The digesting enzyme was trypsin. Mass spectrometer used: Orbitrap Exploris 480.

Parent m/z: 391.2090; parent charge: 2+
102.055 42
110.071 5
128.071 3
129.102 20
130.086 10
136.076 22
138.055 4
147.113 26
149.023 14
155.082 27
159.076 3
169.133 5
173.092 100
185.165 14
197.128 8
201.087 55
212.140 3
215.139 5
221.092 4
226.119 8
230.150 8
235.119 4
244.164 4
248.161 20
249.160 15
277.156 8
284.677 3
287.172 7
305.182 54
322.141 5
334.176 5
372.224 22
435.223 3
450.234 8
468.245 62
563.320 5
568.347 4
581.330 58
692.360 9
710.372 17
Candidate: AEIYGTK, 0.99
PTMs: none; Formula: C35H56N8O12; Mass error: +2.1 ppm; Intensity explained: 81%; Bonds covered: 6 of 6; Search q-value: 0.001; Termini: one end was not made by the enzyme
Peak labels: 102.055 = immonium E, 129.102 = y1-H2O, 130.086 = y1-NH3, 136.076 = immonium Y, 147.113 = y1, 159.076 = GT internal, 173.092 = a2, 201.087 = b2, 221.092 = YG internal, 230.150 = y2-H2O, 248.161 = y2, 249.160 = IY-CO internal, 277.156 = IY internal, 287.172 = y3-H2O, 305.182 = y3, 322.141 = YGT internal, 334.176 = IYG internal, 435.223 = IYGT internal, 450.234 = y4-H2O, 468.245 = y4, 563.320 = y5-H2O, 581.330 = y5, 692.360 = y6-H2O, 710.372 = y6